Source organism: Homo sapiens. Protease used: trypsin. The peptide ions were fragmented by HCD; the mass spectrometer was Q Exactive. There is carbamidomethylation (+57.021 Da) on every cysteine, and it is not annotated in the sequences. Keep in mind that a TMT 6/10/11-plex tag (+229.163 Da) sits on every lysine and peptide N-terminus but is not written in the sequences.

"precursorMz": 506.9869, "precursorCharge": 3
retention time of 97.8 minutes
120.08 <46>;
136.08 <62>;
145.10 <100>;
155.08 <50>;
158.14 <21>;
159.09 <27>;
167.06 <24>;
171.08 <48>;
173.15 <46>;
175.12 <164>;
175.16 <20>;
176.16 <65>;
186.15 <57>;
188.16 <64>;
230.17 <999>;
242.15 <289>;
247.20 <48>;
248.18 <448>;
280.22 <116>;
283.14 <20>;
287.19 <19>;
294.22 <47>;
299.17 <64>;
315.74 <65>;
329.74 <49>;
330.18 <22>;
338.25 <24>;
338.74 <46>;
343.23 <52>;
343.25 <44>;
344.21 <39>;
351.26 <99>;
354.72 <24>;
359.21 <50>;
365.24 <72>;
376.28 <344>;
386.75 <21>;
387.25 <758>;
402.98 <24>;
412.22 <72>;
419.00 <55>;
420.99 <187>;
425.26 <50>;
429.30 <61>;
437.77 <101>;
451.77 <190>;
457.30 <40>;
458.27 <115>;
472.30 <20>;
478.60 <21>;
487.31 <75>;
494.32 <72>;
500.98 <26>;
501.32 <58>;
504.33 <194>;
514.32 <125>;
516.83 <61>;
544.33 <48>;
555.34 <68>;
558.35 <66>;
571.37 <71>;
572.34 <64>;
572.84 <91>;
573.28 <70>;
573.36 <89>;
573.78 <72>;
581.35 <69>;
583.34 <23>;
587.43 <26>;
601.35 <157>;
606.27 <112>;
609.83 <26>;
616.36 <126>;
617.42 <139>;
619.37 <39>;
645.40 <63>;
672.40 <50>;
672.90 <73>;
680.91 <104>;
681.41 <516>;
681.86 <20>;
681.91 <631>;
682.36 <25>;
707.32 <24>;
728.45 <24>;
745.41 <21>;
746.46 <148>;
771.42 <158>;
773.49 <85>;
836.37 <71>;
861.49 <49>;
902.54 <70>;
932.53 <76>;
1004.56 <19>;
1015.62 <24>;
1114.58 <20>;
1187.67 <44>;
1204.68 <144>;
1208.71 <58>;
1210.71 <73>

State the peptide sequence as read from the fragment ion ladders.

The uncharged mass of the precursor at m/z 506.9869 (3+) is 1517.939 Da.

y ions, from the C-terminus, starting at water plus a proton (19.018):
y1 376.28: +357.26 = K(+229.16)
y2 504.33: +128.05 = Q
y3 617.42: +113.09 = L/I
y4 746.46: +129.04 = E
y5 861.49: +115.03 = D
y6 932.53: +71.04 = A
How far from the last y ion to MH+? 586.42 = K(+229.16) with the terminal +229.16

b ions: N-terminus first, starting mass one proton (1.007):
b1 587.43: +586.42 = K(+229.16) with the terminal +229.16
b 773.49: +186.06 = a gap (could be W, or A + D, or E + G, in either order)
b 902.54: +129.05 = E
b 1015.62: +113.08 = L/I
Whole peptide (MH+, less water) minus the last b ion: 485.32 = a gap (could be K(+229.16) + Q, in either order)

Matched to KADELQK, 1517.939 Da calc. The mass differences alone cannot distinguish L from I.

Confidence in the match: near certain
Fragment assignments: 376.28 -> y1, 504.33 -> y2, 617.42 -> y3, 746.46 -> y4, 861.49 -> y5, 932.53 -> y6, 587.43 -> b1, 294.22 -> b1 2+, 329.74 -> b2 2+, 773.49 -> b3, 387.25 -> b3 2+, 902.54 -> b4, 451.77 -> b4 2+, 1015.62 -> b5, 572.34 -> b6 2+, 487.31 -> y2-NH3, 728.45 -> y4-H2O, 500.98 -> prec-H2O 3+, 501.32 -> prec-NH3 3+, 230.17 -> whole tag